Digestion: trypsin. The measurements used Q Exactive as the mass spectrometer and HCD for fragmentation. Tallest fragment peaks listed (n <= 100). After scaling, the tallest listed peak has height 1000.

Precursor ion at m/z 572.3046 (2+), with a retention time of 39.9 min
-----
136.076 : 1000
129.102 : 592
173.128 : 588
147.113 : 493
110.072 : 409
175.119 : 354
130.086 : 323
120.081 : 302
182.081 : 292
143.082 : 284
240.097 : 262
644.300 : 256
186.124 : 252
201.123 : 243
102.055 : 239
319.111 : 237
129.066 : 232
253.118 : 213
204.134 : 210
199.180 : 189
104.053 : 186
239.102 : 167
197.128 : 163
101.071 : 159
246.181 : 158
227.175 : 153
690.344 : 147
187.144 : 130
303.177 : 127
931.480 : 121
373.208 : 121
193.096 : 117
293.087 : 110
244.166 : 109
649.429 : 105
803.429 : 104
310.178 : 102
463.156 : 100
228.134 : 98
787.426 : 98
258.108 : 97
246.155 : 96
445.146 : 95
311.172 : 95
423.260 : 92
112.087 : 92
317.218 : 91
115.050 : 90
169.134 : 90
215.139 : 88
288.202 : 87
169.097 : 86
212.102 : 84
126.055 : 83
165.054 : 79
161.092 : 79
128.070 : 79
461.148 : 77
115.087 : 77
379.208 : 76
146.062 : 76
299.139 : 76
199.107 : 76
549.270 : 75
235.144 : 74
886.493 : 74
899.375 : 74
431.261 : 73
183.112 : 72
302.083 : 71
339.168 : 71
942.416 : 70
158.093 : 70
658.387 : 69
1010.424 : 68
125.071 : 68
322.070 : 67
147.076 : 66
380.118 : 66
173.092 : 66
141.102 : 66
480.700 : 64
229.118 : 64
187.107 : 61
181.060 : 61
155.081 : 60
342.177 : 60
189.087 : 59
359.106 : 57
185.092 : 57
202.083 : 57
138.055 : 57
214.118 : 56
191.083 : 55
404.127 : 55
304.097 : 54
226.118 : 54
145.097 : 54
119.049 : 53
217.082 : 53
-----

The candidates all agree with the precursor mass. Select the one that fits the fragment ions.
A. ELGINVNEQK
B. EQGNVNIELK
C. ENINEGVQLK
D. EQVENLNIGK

Which one? D, EQVENLNIGK.

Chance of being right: 99%
Ion assignments: 147.11 = y1+; 204.13 = y2+; 317.22 = y3+; 431.26 = y4+; 658.39 = y6+; 787.43 = y7+; 886.49 = y8+; 258.11 = b2+; 129.10 = y1-H2O+; 130.09 = y1-NH3+; 186.12 = y2-H2O+; 187.11 = y2-NH3+; 240.10 = b2-H2O+; 339.17 = b3-H2O+; 102.06 = a1+; 101.07 = imm Q